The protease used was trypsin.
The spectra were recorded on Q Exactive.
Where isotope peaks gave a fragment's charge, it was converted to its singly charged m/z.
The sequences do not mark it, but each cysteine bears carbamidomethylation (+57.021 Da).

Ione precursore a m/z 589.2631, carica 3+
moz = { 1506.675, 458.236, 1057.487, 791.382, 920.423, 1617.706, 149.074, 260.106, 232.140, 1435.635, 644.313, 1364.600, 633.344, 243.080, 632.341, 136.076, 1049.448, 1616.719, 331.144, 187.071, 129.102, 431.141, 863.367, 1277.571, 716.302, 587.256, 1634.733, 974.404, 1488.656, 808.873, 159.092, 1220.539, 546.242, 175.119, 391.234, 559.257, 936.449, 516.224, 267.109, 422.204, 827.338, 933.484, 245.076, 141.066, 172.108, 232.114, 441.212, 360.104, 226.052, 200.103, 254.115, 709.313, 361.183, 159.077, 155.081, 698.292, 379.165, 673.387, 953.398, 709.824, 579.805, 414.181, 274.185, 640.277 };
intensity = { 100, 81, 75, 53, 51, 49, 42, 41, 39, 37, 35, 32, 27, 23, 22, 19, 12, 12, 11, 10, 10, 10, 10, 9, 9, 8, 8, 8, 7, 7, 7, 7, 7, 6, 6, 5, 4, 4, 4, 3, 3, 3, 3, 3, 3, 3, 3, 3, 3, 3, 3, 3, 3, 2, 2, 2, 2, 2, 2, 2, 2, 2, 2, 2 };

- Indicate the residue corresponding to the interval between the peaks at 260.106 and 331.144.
  Taking the difference yields 71.038, in agreement with alanine (A), residue mass 71.037.

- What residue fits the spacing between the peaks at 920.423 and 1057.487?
  The separation is 137.064, consistent with histidine (H) at residue mass 137.059.

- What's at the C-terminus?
  Arginine, R.

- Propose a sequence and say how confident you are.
  * MQAASGYHEFWPEGR - 0.99

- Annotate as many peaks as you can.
  * 136.076 = immonium Y
* 141.066 = AS-H2O internal
* 159.077 = AS internal
* 159.092 = immonium W
* 172.108 = QA-CO internal
* 175.119 = y1
* 187.071 = EG internal
* 200.103 = QA internal
* 232.114 = a2
* 232.140 = y2
* 243.080 = b2-NH3
* 260.106 = b2
* 267.109 = HE internal
* 331.144 = b3
* 361.183 = y3
* 441.212 = y4-NH3
* 458.236 = y4
* 644.313 = y5
* 709.313 = y12-H2O++
* 791.382 = y6
* 808.873 = y14-H2O++
* 920.423 = y7
* 1057.487 = y8
* 1220.539 = y9
* 1277.571 = y10
* 1364.600 = y11
* 1435.635 = y12
* 1488.656 = y13-H2O
* 1506.675 = y13
* 1616.719 = y14-H2O
* 1617.706 = y14-NH3
* 1634.733 = y14

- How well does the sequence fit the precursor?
  Theoretical m/z = 589.2632, thus error = -0.2 ppm.

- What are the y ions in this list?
  y1, y2, y3, y4, y5, y6, y7, y8, y9, y10, y11, y12, y13 and y14.

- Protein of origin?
  Arginine kinase 1 (NEMVEDRAFT_v1g79604, A7RER2), residues 218 to 232.

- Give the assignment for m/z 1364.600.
  That peak, m/z 1364.600, is y11: the last 11 residues (SGYHEFWPEGR), charge 1+.